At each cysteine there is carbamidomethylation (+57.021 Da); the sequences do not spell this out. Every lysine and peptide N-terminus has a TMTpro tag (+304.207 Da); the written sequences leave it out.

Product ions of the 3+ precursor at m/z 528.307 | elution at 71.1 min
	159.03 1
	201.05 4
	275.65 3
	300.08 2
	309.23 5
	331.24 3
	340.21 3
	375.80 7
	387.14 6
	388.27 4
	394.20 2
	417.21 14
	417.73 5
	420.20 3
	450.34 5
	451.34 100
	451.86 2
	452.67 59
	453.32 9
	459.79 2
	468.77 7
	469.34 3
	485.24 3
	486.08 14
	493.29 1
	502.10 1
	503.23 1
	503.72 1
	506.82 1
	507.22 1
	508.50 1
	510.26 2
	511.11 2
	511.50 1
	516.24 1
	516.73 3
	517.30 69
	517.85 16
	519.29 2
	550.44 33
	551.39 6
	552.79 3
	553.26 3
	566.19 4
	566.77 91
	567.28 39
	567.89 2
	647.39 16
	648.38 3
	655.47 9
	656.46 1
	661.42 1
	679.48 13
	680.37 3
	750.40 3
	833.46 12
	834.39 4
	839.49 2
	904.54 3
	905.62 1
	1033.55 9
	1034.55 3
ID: NEVWAEVK 0.99
Modifications: only the fixed ones
Monoisotopic mass: 1581.9012 Da
Share of listed intensity explained: 73%
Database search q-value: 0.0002
Neutral mass: 1581.899 Da
Residues the ladder does not order: N1-V3
Fragment matches:
- y3 2+, 340.21
- y4 2+, 375.80
- b4 2+, 417.21
- y1, 451.34
- b5 2+, 452.67
- y5-H2O 2+, 459.79
- y5 2+, 468.77
- b6 2+, 517.30
- y2, 550.44
- y2 isotope, 551.39
- b7 2+, 566.77
- b3, 647.39
- b3 isotope, 648.38
- y3, 679.48
- y3 isotope, 680.37
- y4, 750.40
- b4, 833.46
- b4 isotope, 834.39
- b5, 904.54
- b5 isotope, 905.62
- b6, 1033.55
- b6 isotope, 1034.55

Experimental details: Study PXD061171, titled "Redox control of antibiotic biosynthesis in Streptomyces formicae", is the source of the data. Organism(s): Streptomyces formicae. Experimental condition: material: whole-cell biomass; medium: SFM agar; time: 5 days growth. Digestion enzyme: trypsin. Spectra were recorded on Orbitrap Eclipse using CID fragmentation. Fragments were measured at unit resolution, so match them within 0.5 m/z.